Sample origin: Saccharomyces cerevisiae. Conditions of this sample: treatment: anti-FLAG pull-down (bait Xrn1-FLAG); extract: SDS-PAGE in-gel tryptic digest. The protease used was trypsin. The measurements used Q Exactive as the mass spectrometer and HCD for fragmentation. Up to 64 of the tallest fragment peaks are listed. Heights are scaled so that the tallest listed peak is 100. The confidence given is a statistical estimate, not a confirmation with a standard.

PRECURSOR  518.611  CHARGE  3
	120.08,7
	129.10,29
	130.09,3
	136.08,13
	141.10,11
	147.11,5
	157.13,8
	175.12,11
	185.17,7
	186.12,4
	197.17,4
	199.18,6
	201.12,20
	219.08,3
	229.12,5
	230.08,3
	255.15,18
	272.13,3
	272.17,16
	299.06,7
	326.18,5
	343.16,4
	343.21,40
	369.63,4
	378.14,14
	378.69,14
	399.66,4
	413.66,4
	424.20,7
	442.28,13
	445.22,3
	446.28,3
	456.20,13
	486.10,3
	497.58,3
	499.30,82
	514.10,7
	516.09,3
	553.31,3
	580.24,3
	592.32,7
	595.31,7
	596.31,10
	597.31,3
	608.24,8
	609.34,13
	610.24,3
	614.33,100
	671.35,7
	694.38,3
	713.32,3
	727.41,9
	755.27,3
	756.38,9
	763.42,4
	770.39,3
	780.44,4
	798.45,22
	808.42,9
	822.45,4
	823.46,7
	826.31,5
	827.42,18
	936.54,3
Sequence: [Carbamidomethyl]-KIFYM[Oxidation]AIDGVAPR
Estimated confidence: weak
Runners-up: K[Carbamidomethyl]IFYM[Oxidation]AIDGVAPR [very weak]
Localization is not certain.
Protein: 5'-3' exoribonuclease 1 (XRN1, P22147) | Location: 79-91
Peak assignments for the first candidate: y1 175.12; y2 272.17; y3 343.21; y4 442.28; y5 499.30; y6 614.33; y7 727.41; y8 798.45; b1 186.12; b3 446.28; b4 609.34; b5 756.38; b5²⁺ 378.69; b6 827.42; y2-NH3 255.15; y3-NH3 326.18; y6-H2O 596.31; y6-NH3 597.31; y8-H2O 780.44; b2-H2O²⁺ 141.10; b4-NH3 592.32; b6-CH4SO 763.42; int. ID-CO 201.12; int. M[Oxidation]A 219.08; int. ID 229.12; int. DGV 272.13; int. DGVA 343.16; imm F 120.08; imm Y 136.08